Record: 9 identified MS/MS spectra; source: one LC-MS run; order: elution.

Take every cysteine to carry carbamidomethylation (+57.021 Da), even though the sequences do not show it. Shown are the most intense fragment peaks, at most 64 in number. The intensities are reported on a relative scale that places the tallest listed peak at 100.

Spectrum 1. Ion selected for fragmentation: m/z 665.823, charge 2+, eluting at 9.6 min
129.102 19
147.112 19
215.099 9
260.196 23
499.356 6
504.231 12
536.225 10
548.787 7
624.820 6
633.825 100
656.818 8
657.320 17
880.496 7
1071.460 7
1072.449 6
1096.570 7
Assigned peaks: 633.825: p-CH4SO++, 260.196: y2, 129.102: y1-H2O, 147.112: y1, 536.225: b9++, 656.818: p-H2O++, 880.496: y7, 548.787: y9++, 1096.570: y9
Proposed peptide: SM[+15.9949]SEHRTPEIK (probable, 90%)
Molecular formula: C54H91N17O20S | Explained intensity: 76% | Backbone bonds with an ion: 4 of 10 | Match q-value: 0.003 | Observed mass: 1329.631 Da

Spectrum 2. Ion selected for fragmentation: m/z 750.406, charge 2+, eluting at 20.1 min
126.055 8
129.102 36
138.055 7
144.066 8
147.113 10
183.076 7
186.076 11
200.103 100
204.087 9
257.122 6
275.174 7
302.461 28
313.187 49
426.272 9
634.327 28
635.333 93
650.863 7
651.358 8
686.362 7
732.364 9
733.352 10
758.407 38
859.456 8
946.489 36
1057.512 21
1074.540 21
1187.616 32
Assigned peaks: 200.103: b2, 313.187: b3, 758.407: y6, 129.102: y1-H2O, 946.489: y8, 1187.616: y10, 1057.512: y9-NH3, 1074.540: y9, 147.113: y1, 426.272: b4, 859.456: y7, 275.174: y2, 183.076: b2-NH3, 650.863: y11++
Proposed peptide: AQILQSTPKEEQK (confident, 99%)
Molecular formula: C64H110N18O23 | Explained intensity: 62% | Backbone bonds with an ion: 8 of 12 | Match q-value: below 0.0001 | Observed mass: 1498.797 Da

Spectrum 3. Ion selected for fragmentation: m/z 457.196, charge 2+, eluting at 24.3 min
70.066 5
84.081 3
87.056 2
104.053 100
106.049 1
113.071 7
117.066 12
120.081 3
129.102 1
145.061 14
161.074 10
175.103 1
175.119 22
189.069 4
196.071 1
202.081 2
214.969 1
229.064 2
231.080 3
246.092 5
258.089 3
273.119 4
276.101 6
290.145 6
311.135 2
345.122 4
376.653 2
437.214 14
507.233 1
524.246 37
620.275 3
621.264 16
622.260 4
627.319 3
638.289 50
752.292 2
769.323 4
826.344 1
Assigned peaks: 104.053: immonium M, 638.289: y5, 524.246: y4, 175.119: y1, 621.264: y5-NH3, 145.061: b2, 437.214: y3, 117.066: a2, 161.074: int(GM-CO), 290.145: y2, 276.101: b3, 246.092: int(MN), 769.323: y6, 189.069: int(GM), 273.119: y2-NH3, 620.275: y5-H2O, 258.089: b3-H2O, 120.081: immonium F, 202.081: int(NS), 87.056: immonium N, 376.653: y6-NH3++, 311.135: y5-NH3++, 826.344: y7
Proposed peptide: SGMNSFDR (confident, 99%)
Molecular formula: C36H56N12O14S | Explained intensity: 89% | Backbone bonds with an ion: 7 of 7 | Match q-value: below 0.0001 | Observed mass: 912.377 Da

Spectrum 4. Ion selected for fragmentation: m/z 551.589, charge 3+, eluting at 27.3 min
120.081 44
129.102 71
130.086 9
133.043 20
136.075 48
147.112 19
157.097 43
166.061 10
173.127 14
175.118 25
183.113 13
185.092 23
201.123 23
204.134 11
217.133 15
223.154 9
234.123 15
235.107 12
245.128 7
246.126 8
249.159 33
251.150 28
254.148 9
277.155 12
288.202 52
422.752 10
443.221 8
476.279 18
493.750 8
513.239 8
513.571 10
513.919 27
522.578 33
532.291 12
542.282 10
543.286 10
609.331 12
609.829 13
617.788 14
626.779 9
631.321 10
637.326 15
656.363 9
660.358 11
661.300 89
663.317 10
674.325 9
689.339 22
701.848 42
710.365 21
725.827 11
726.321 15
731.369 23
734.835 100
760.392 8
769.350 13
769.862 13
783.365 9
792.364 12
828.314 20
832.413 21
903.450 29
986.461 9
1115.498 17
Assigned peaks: 734.835: y13++, 661.300: y12++, 129.102: y1-H2O, 120.081: immonium F, 157.097: a2, 522.578: y14+++, 185.092: b2, 147.112: y1, 726.321: y13-NH3++, 617.788: y11++, 725.827: y13-H2O++, 204.134: y2, 783.365: y14++, 130.086: y1-NH3
Proposed peptide: SPFSSDRIDENNSGK (probable, 90%)
Molecular formula: C67H105N21O28 | Explained intensity: 37% | Backbone bonds with an ion: 6 of 14 | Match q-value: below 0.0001 | Observed mass: 1651.745 Da

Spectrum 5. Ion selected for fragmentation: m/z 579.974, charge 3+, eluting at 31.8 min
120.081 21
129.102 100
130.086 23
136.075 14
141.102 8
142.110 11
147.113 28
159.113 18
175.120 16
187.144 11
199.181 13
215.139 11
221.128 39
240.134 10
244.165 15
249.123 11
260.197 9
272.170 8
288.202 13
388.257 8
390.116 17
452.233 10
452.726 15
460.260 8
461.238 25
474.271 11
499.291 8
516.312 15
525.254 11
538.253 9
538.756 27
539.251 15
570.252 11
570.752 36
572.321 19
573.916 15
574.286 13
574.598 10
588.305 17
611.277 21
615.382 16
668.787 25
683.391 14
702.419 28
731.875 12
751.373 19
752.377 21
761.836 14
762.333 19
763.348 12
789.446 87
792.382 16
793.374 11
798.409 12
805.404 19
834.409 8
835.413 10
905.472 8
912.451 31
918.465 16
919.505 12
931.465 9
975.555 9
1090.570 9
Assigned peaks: 129.102: y1-H2O, 789.446: y7, 702.419: y6, 147.113: y1, 130.086: y1-NH3, 120.081: immonium F, 805.404: y14++, 615.382: y5, 516.312: y4, 574.286: p-NH3+++, 731.875: y13++, 763.348: b6, 931.465: b8-H2O, 1090.570: y10, 975.555: y9, 260.197: y2, 388.257: y3, 499.291: y4-NH3
Proposed peptide: KFDEKDSVSSVQQLK (confident, 99%)
Molecular formula: C75H124N20O27 | Explained intensity: 38% | Backbone bonds with an ion: 11 of 14 | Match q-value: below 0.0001 | Observed mass: 1736.900 Da

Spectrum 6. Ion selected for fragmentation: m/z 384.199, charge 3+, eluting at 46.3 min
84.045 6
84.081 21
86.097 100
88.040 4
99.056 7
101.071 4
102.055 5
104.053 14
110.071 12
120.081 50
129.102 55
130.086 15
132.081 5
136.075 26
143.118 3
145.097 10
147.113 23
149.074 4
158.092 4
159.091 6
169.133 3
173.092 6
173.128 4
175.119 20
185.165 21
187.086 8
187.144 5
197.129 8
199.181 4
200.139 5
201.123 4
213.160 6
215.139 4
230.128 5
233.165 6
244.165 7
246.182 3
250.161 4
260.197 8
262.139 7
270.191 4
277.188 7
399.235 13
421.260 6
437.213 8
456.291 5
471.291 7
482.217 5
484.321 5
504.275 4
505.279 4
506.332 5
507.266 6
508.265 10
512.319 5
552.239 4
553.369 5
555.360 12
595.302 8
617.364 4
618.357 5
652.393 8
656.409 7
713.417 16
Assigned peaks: 86.097: immonium L/I, 120.081: immonium F, 175.119: y1, 399.235: b3, 437.213: y3, 84.045: immonium E-H2O, 512.319: b4, 102.055: immonium E, 484.321: a4, 270.191: b2, 552.239: y4, 88.040: immonium D, 158.092: y1-NH3
Proposed peptide: RLELSDFDR (confident, 98%)
Molecular formula: C49H79N15O17 | Explained intensity: 34% | Backbone bonds with an ion: 6 of 8 | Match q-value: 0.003 | Observed mass: 1149.575 Da

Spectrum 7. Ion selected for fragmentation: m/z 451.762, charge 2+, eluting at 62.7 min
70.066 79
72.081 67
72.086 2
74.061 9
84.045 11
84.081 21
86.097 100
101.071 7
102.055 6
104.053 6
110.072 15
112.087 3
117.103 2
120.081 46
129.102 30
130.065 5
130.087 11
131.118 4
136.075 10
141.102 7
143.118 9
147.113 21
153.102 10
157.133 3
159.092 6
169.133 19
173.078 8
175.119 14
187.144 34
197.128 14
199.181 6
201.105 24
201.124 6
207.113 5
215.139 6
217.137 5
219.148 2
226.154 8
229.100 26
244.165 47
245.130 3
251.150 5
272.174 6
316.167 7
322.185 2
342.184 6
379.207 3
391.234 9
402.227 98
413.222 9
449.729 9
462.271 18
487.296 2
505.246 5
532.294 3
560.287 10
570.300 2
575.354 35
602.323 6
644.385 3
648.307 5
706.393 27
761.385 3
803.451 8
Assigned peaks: 86.097: immonium L/I, 402.227: y7++, 70.066: immonium P, 72.081: immonium V, 244.165: y2, 120.081: immonium F, 575.354: y5, 129.102: y1-H2O, 706.393: y6, 229.100: int(PM), 201.105: int(PM-CO), 147.113: y1, 84.081: immonium K-NH3, 169.133: a2, 462.271: y4, 197.128: b2, 130.087: y1-NH3, 560.287: int(PMIAF), 391.234: y3, 413.222: int(PMIA), 803.451: y7, 226.154: y2-H2O, 316.167: int(MIA), 104.053: immonium M, 342.184: int(PMI), 217.137: int(MI-CO), 245.130: int(MI)
Proposed peptide: VPMIAFPK (confident, 99%)
Molecular formula: C44H71N9O9S | Explained intensity: 75% | Backbone bonds with an ion: 7 of 7 | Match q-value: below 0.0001 | Observed mass: 901.509 Da

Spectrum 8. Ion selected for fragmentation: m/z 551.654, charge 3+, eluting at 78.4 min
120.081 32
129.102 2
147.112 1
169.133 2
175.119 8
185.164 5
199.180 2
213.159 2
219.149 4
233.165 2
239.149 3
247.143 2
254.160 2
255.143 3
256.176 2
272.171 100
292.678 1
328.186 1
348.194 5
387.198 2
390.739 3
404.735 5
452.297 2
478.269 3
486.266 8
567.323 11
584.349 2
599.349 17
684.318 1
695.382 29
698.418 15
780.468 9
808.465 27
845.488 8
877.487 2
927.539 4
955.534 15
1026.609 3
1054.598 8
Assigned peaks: 272.171: y2, 120.081: b2-NH3++, 695.382: b6, 808.465: b7, 599.349: y5, 955.534: b8, 698.418: y6, 567.323: b5, 780.468: a7, 1054.598: b9, 845.488: y7, 175.119: y1, 486.266: y4, 404.735: b7++, 185.164: int(VI-CO), 348.194: b6++, 219.149: int(FV-CO), 927.539: a8, 478.269: b8++, 1026.609: a9, 255.143: y2-NH3, 239.149: b2-NH3, 213.159: int(VI), 247.143: int(FV), 584.349: b10++, 256.176: b2, 387.198: y3, 254.160: y2-H2O, 452.297: b4, 328.186: int(IVD)
Proposed peptide: VRPVDQLFVIVDPR (confident, 99%)
Molecular formula: C76H125N21O20 | Explained intensity: 95% | Backbone bonds with an ion: 11 of 13 | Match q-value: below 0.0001 | Observed mass: 1651.940 Da

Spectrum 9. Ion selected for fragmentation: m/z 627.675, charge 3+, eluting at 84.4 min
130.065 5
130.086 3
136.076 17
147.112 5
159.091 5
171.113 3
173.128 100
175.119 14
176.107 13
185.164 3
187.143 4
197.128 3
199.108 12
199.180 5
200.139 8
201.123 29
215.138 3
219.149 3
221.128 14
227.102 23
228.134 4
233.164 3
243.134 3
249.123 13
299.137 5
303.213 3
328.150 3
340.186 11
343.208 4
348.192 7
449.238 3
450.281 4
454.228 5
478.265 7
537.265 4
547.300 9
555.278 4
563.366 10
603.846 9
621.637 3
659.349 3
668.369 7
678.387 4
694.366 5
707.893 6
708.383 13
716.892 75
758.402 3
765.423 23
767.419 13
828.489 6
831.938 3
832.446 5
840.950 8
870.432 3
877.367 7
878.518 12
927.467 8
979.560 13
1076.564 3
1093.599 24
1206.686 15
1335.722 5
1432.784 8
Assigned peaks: 173.128: a2, 716.892: y12++, 201.123: b2, 1093.599: y9, 227.102: int(PE), 765.423: y6, 1206.686: y10, 221.128: int(FT-CO), 175.119: y1, 767.419: y13++, 979.560: y8, 249.123: int(FT), 708.383: y12-NH3++, 199.108: int(TP), 878.518: y7, 340.186: int(PEL), 563.366: y4, 603.846: y10++, 547.300: y9++, 1432.784: y12, 840.950: y14++, 200.139: int(LN-CO), 348.192: b3, 668.369: y11++, 707.893: y12-H2O++, 832.446: y14-NH3++, 1335.722: y11, 454.228: int(PELN), 678.387: y5, 450.281: y3, 555.278: int(PELNT), 228.134: int(LN), 187.143: int(TL-CO), 831.938: y14-H2O++, 1076.564: y9-NH3, 303.213: y2, 758.402: y13-H2O++, 197.128: int(TL-H2O), 243.134: int(EL), 215.138: int(TL), 449.238: b4, 171.113: int(TP-CO), 328.150: int(TPE)
Proposed peptide: SIFTPELNTLSDIFKR (confident, 99%)
Molecular formula: C86H137N21O26 | Explained intensity: 82% | Backbone bonds with an ion: 14 of 15 | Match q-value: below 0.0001 | Observed mass: 1880.003 Da

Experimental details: Sample organism: Nasonia vitripennis. The proteins were cleaved with trypsin. Tandem mass spectra were obtained on Q Exactive HF.